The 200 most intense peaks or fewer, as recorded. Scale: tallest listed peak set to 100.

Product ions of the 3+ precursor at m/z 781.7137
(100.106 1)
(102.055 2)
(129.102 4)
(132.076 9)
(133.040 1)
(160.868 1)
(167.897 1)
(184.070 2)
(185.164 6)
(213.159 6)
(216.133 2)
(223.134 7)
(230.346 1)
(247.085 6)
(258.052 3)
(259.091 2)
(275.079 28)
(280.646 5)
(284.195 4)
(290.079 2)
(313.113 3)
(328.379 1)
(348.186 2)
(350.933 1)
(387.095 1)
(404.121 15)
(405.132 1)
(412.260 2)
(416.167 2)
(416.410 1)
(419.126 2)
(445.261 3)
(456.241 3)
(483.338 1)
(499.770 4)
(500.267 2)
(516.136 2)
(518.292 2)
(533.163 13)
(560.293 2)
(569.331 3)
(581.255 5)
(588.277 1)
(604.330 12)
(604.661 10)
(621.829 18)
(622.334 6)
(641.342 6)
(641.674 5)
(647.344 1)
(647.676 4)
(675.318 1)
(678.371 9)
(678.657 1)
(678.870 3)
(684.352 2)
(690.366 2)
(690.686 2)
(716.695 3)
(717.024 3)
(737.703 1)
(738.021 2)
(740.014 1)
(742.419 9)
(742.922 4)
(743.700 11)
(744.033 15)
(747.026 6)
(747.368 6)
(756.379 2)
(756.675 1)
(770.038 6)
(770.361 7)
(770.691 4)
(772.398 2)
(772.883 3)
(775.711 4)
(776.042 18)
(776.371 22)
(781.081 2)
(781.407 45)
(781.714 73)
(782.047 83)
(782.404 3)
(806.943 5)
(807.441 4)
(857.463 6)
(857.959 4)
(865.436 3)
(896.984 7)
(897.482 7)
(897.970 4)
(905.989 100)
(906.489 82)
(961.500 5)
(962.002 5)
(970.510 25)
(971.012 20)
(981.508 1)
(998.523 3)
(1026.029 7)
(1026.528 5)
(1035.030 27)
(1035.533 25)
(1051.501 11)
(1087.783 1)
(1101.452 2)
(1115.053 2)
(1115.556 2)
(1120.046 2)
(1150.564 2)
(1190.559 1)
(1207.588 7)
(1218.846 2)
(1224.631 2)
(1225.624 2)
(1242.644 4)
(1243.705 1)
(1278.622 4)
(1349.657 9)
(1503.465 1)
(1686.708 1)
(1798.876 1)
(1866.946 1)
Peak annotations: y(3)+ +RNR (445.261) | y(3)++ (223.134) | y(4)++ +D (280.646) | y(5)+ +D (675.318) | y(8)+ +PII (998.523) | y(8)++ (499.770) | y(10)+ +PF (1242.644) | y(10)++ (621.829) | y(11)++ +L (678.371) | y(12)++ +K (742.419) | y(13)++ +E (806.943) | y(14)++ +T (857.463) | y(15)++ +P (905.989) | y(16)++ +E (970.510) | y(16)+++ (647.344) | y(17)++ +E (1035.030) | y(18)++ +C[Carbamidomethyl] (1115.053) | y(18)+++ (743.700) | b(2)+ +NC[Carbamidomethyl] (275.079) | b(3)+ +E (404.121) | b(4)+ +E (533.163) | y(8)-NH3+ (981.508) | y(10)-H2O+ (1224.631) | y(10)-NH3+ (1225.624) | y(15)-H2O++ (896.984) | y(16)-H2O++ (961.500) | y(17)-H2O++ (1026.029) | b(2)-NH3+ (258.052) | b(3)-NH3+ (387.095) | b(4)-NH3+ (516.136) | a(2)+ (247.085) | precursor-H2O+++ (775.711) | precursor-NH3+++ (776.042) | precursor+++ (781.714) | internal-EE (259.091) | internal-C[Carbamidomethyl]E (290.079) | internal-PTEK (456.241) | Imm-E (102.055) | y(8)++ isotope (500.267) | y(10)++ isotope (622.334) | y(11)++ isotope (678.870) | y(12)++ isotope (742.922) | y(18)+++ isotope (744.033) | precursor-NH3+++ isotope (776.371) | precursor+++ isotope (782.047) | y(13)++ isotope (807.441) | y(14)++ isotope (857.959) | y(15)-H2O++ isotope (897.482) | y(15)++ isotope (906.489) | y(16)-H2O++ isotope (962.002) | y(16)++ isotope (971.012) | y(17)-H2O++ isotope (1026.528) | y(17)++ isotope (1035.533) | y(18)++ isotope (1115.556)
Match: NC[Carbamidomethyl]EEPTEKLPFPIIDDRNR
Confidence: very high
PTMs: carbamidomethylation on C2; Chemical formula: C100H159N29O34S; Precursor mass error: -5.6 ppm; Matched intensity: 73%; Backbone bonds with an ion: 13 of 18; Source protein: Peroxiredoxin-6 (PRDX6, P30041); Measured neutral mass: 2342.119 Da; Order not fixed by the main ion series: P10-F11, P12-I14, R17-R19

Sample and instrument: The sample analysed here came from Homo sapiens. Precursor fragmentation: HCD.